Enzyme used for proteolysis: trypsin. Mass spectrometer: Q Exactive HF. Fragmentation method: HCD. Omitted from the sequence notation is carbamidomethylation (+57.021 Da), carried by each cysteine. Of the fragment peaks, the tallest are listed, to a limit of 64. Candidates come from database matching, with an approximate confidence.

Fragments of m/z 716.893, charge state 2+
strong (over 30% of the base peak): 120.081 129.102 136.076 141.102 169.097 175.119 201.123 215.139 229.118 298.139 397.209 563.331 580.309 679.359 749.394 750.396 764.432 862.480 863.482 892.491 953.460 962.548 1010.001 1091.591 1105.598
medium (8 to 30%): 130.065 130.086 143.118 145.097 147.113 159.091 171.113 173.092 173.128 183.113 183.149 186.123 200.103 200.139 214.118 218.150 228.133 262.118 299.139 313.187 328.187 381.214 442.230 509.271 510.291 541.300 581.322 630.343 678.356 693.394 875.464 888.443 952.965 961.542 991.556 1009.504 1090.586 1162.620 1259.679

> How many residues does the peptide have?
Number of residues: 13.

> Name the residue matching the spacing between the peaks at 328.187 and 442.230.
The residue mass of asparagine (N) is 114.043, which matches the gap of 114.043.

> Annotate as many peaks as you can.
147.113 = y1; 218.150 = y2; 381.214 = y3; 509.271 = y4; 580.309 = y5; 693.394 = y6; 764.432 = y7; 892.491 = y8; 991.556 = y9; 1105.598 = y10; 229.118 = b2; 328.187 = b3; 442.230 = b4; 541.300 = b5; 129.102 = y1-18; 130.086 = y1-17; 200.139 = y2-18; 875.464 = y8-17; 201.123 = a2; 313.187 = int VNV; 136.076 = Imm-Y

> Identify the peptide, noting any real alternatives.
DLVNVQALAQYAK (0.99)

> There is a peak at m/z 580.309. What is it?
m/z 580.309 is due to y5, that is, the last 5 residues (AQYAK), charge 1+.

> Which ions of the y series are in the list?
y1, y2, y3, y4, y5, y6, y7, y8, y9 and y10.

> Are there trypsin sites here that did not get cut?
No.